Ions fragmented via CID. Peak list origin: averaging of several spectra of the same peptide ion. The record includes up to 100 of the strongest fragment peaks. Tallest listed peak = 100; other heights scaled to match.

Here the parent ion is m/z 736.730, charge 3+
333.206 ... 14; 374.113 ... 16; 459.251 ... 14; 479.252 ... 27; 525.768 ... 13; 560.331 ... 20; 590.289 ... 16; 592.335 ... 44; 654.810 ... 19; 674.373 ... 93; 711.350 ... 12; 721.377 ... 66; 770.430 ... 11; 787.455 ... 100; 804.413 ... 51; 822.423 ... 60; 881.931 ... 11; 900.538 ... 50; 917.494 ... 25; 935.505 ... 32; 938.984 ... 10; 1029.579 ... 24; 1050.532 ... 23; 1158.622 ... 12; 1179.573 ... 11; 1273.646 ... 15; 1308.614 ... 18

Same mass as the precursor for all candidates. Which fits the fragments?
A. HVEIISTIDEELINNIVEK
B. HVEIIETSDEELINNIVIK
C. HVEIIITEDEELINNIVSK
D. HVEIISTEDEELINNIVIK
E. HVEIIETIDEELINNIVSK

E fits best. The counts of b and y ions that match are 3 for A, 4 for B, 19 for C, 2 for D and 21 for E.

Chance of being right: 99%
Fragment matches:
333.206  y3
560.331  y5
674.373  y6
787.455  y7
900.538  y8
1029.579  y9
1158.622  y10
1273.646  y11
479.252  b4
592.335  b5
721.377  b6
822.423  b7
935.505  b8
1050.532  b9
525.768  b9(2+)
1179.573  b10
590.289  b10(2+)
1308.614  b11
654.810  b11(2+)
711.350  b12(2+)
881.931  b15(2+)
770.430  y7-17
804.413  b7-18
917.494  b8-18
459.251  b8-18(2+)
374.113  DEE internal